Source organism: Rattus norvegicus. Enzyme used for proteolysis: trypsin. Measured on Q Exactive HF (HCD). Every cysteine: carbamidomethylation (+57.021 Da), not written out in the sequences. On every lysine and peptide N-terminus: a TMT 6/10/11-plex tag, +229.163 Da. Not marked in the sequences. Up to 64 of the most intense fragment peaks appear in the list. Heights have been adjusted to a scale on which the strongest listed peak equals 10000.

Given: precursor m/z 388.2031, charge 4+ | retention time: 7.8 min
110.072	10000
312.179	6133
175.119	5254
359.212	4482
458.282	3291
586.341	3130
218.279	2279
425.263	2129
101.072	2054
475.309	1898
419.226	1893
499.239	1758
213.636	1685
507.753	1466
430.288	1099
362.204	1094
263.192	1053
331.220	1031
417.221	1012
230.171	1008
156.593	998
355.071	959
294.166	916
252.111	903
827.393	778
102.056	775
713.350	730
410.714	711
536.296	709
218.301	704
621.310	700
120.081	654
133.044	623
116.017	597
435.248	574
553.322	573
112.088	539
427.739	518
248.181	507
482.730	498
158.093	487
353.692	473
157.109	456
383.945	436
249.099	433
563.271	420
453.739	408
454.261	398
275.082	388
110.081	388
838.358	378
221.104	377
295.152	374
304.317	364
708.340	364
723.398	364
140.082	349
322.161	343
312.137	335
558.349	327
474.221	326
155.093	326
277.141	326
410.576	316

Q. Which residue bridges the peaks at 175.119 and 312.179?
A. With a residue mass of 137.059, histidine (H) matches the gap of 137.060.

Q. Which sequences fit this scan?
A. EVQHNCQLHR
Confidence: 99%
Next best: n/a

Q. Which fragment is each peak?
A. immonium Q (101.07), immonium E (102.06), immonium H (110.07), immonium R-NH3 (112.09), immonium C(cam) (133.04), y2++ (156.59), y1-H2O+ (157.11), y1-NH3+ (158.09), y1+ (175.12), tag ion (230.17), internal HN (252.11), internal NC (275.08), y2-H2O+ (294.17), y2-NH3+ (295.15), y2+ (312.18), y7+++ (322.16), a1+ (331.22), b4-NH3++ (353.69), b1+ (359.21), b4++ (362.20), prec-NH3++++ (383.95), b5-NH3++ (410.71), b5++ (419.23), y3+ (425.26), a2+ (430.29), b2+ (458.28), y7-NH3++ (474.22), y7++ (482.73), b6++ (499.24), y4-NH3+ (536.30), y4+ (553.32), a3+ (558.35), b7++ (563.27), b3+ (586.34), y5+ (713.35), b4+ (723.40), y6+ (827.39)

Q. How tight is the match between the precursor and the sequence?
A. The theoretical m/z is 388.2018, which gives an error of +3.3 ppm.

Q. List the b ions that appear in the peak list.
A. b1, b2, b3, b4, b5, b6 and b7.

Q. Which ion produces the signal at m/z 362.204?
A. The peak at m/z 362.204 is assigned to b4++, which represents the first 4 residues (EVQH), charge 2+.

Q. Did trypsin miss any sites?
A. No missed cleavages.